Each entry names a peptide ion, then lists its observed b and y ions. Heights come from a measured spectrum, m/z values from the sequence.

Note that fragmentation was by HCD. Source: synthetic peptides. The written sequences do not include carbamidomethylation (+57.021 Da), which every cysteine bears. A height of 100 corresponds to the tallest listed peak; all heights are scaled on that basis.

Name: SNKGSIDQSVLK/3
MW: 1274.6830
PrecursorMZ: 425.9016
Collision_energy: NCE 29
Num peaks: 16
147.113 75 y1
237.619 6 b5++
260.197 75 y2
330.177 25 b3
351.674 10 b7++
359.265 22 y3
387.199 25 b4
401.737 4 y7++
446.297 74 y4
474.231 53 b5
574.356 46 y5
587.315 25 b6
689.383 100 y6
702.342 17 b7
802.467 13 y7
946.520 7 y9

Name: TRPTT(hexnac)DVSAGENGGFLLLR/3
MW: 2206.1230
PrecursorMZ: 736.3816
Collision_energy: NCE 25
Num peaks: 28
175.119 25 y1
258.156 11 b2
288.203 34 y2
401.287 41 y3
445.266 16 y8++
509.788 5 y9++
514.371 41 y4
538.298 12 y10++
573.817 19 y11++
617.333 10 y12++
661.440 25 y5
718.461 50 y6
745.342 15 b13++
775.482 100 y7
875.411 9 b6
876.444 4 y15++
889.525 95 y8
974.479 24 b7
975.494 14 y17++
1018.568 18 y9
1061.511 26 b8
1075.589 62 y10
1132.548 46 b9
1146.627 17 y11
1189.570 17 b10
1233.659 15 y12
1318.612 18 b11
1332.727 9 y13

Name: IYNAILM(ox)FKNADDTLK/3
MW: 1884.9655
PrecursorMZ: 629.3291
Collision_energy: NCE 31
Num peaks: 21
147.113 19 y1
260.197 12 y2
277.155 31 b2
361.245 17 y3
391.198 11 b3
462.235 13 b4
476.271 18 y4
591.298 6 y5
599.792 17 y10++
656.334 39 y11++
662.336 6 y6
712.876 33 y12++
748.395 40 y13++
776.378 29 y7
805.416 100 y14++
886.948 52 y15++
904.473 19 y8
1051.542 31 y9
1198.577 20 y10
1311.661 17 y11
1424.745 4 y12

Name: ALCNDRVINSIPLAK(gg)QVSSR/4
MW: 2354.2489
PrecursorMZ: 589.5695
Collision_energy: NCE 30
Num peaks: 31
175.119 2 y1
185.128 12 b2
262.151 2 y2
345.159 2 b3
349.183 12 y3
365.669 1 b6++
367.212 1 y9+++
409.728 4 y6++
415.203 2 b7++
445.246 6 y7++
448.251 10 y4
501.788 2 y8++
528.766 4 b9++
550.315 100 y9++
572.282 9 b10++
576.310 15 y5
606.857 3 y10++
633.025 1 y16+++
671.040 2 y17+++
724.383 6 y18+++
730.330 2 b6
818.448 8 y6
829.398 6 b7
889.485 14 y7
890.480 6 b15++
942.483 4 b8
1002.569 4 y8
1056.526 1 b9
1099.622 30 y9
1143.557 5 b10
1256.642 2 b11

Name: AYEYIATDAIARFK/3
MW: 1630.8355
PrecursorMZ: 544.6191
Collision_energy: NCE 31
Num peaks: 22
147.113 5 y1
235.108 68 b2
261.163 5 y4++
294.181 8 y2
353.224 5 y6++
364.150 19 b3
410.737 5 y7++
450.282 8 y3
461.261 22 y8++
496.780 57 y9++
521.319 30 y4
527.214 3 b4
553.322 51 y10++
634.404 19 y5
634.854 76 y11++
699.375 100 y12++
705.441 27 y6
780.906 14 y13++
820.468 30 y7
921.515 38 y8
992.552 57 y9
1105.636 11 y10

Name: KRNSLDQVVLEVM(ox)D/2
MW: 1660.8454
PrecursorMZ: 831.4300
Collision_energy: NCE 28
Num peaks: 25
134.045 1 y1
281.080 100 y2
285.203 3 b2
380.149 56 y3
421.728 3 b7++
471.262 18 b8++
509.191 10 y4
520.796 21 b9++
577.338 18 b10++
599.362 7 b5
622.275 21 y5
641.859 74 b11++
691.394 50 b12++
714.389 31 b6
721.344 9 y6
764.911 30 b13++
820.412 2 y7
842.448 12 b7
941.516 29 b8
948.471 3 y8
1040.585 45 b9
1063.498 7 y9
1153.669 31 b10
1282.711 28 b11
1381.780 9 b12

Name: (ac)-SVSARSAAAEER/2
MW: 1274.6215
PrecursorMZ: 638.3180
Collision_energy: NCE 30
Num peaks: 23
175.119 58 y1
229.118 6 b2
304.162 100 y2
316.150 6 b3
386.701 1 b8++
387.187 2 b4
422.220 1 b9++
433.204 2 y3
445.228 3 y8++
480.746 3 y9++
504.241 7 y4
524.263 2 y10++
543.289 10 b5
573.797 8 y11++
575.278 12 y5
630.321 7 b6
646.315 13 y6
701.358 6 b7
733.348 28 y7
772.395 10 b8
843.432 18 b9
972.474 66 b10
1101.517 24 b11

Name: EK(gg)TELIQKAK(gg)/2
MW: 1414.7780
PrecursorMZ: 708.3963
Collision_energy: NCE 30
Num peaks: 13
261.156 46 y1
332.193 53 y2
372.188 36 b2
460.288 47 y3
473.235 16 b3
588.346 52 y4
643.875 9 y9++
701.430 60 y5
814.515 31 y6
828.446 16 b6
943.557 38 y7
1044.605 100 y8
1155.637 14 b9

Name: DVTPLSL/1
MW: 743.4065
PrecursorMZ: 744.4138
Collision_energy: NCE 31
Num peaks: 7
215.103 30 b2
219.134 22 y2
316.150 12 b3
332.218 8 y3
413.203 6 b4
429.271 100 y4
530.318 11 y5

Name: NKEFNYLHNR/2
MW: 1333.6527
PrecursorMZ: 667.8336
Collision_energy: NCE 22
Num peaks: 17
175.119 6 y1
243.145 42 b2
289.162 28 y2
372.188 48 b3
426.221 25 y3
519.256 16 b4
539.305 24 y4
546.765 13 y8++
610.812 29 y9++
633.299 9 b5
702.368 23 y5
796.362 11 b6
816.411 30 y6
909.446 17 b7
963.480 71 y7
1046.505 27 b8
1092.522 100 y8